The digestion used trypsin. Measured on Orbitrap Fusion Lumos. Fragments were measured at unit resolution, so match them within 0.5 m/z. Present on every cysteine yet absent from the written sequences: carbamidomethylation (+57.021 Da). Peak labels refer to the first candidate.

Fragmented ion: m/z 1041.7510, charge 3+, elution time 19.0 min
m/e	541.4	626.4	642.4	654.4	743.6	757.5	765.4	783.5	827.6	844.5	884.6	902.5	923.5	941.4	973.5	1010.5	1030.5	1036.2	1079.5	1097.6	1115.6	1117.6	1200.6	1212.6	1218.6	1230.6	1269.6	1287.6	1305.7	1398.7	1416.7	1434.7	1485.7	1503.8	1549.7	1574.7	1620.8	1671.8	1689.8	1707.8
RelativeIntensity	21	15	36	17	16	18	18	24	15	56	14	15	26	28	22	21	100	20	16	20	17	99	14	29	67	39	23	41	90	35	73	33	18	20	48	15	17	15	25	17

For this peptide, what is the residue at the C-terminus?
Lysine, symbol K.

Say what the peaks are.
y4 541.4; y5 642.4; y6 757.5; y7 844.5; y8 973.5; y9 1030.5; y10 1117.6; y11 1218.6; y12 1305.7; y13 1434.7; y14 1549.7; y15 1620.8; y16 1707.8; b6 654.4; b7 783.5; b9 941.4; b11 1115.6; b12 1230.6; b13 1287.6; b14 1416.7; b15 1503.8; b16 1574.7; b17 1689.8; y11-H2O 1200.6; b7-H2O 765.4; b9-H2O 923.5; b10-H2O 1010.5; b11-H2O 1097.6; b12-H2O 1212.6; b13-H2O 1269.6; b14-H2O 1398.7; b15-H2O 1485.7; b15-H2O²⁺ 743.6; b17-H2O 1671.8; a6 626.4; precursor-H2O³⁺ 1036.2

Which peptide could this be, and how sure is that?
ETATNHEGTSSDGESADESTSGESDTHEQK
Confidence: near certain, 99%